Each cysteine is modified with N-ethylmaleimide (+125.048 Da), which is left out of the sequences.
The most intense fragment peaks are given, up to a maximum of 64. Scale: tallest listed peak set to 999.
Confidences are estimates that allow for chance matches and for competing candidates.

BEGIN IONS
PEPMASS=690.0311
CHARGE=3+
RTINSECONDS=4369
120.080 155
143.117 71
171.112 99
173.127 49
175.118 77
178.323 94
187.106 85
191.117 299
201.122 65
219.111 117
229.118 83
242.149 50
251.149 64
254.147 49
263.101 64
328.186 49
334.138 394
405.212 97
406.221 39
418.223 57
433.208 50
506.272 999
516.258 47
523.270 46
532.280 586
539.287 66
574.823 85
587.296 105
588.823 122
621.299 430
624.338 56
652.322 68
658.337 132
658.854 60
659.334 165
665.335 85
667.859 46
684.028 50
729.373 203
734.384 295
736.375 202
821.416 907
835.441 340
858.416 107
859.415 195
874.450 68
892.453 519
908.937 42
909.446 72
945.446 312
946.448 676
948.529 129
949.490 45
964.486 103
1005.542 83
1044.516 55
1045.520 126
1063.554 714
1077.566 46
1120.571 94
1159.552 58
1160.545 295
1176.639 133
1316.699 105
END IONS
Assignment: VAATNHAAVLDLASIDPYAR (0.99)
Elemental formula: C91H146N26O29
Calculated monoisotopic mass: 2067.0749 Da
Precursor mass error: -1.7 ppm
Backbone bonds with an ion: 13 of 19
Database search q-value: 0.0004
Protein: BY PROTMAP: gi|472582658|gb|EMS20336.1| 3-methyl-2-oxobutanoate hydroxymethyltransferase [Rhodosporidium toruloides NP11] gi|647399021|emb|CDR43385.1| RHTO0S08e01156g1_1 [Rhodosporidium toruloides] (FGENESH: predicted gene_5.303, A0A0K3CEB1)
Location: 16-35
Taxon: Rhodotorula toruloides
Measured neutral mass: 2067.071 Da
Residues the ladder does not order: V1-A2, T4-A7, P17-A19
What each peak is: a2 (143.117) | b2 (171.112) | int SI-CO (173.127) | y1 (175.118) | int SI (201.122) | int LD (229.118) | b3 (242.149) | int VLD (328.186) | b9^2 (418.223) | y4 (506.272) | b11-H2O^2 (523.270) | b11^2 (532.280) | b12^2 (588.823) | y5 (621.299) | b13^2 (624.338) | b14-H2O^2 (658.854) | b14-NH3^2 (659.334) | b7 (665.335) | b14^2 (667.859) | p-H2O^3 (684.028) | y6 (734.384) | b8 (736.375) | y7 (821.416) | b9 (835.441) | y8-H2O (874.450) | y8 (892.453) | b10 (948.529) | y18^2 (949.490) | y9 (1005.542) | b11 (1063.554) | y10 (1120.571) | b12 (1176.639) | b14-H2O (1316.699)
Further peaks fit a co-eluting peptide: AFDVSEAAACLR, charge 2, m/z 689.33; its peaks: b2 (219.111) | b3 (334.138) | b4 (433.208) | y3 (516.258) | y4 (587.296) | y5 (658.337) | y6 (729.373) | y7 (858.416) | y8 (945.446) | y9 (1044.516)

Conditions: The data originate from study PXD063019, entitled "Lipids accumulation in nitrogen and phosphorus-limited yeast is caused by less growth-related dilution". Species listed for the study: Yarrowia lipolytica and Rhodotorula toruloides. Experimental condition: strain: IFO0880; material: cells; method: label-free data-dependent acquisition, Orbitrap Fusion Lumos. Digestion enzyme: trypsin. Fragmentation by HCD.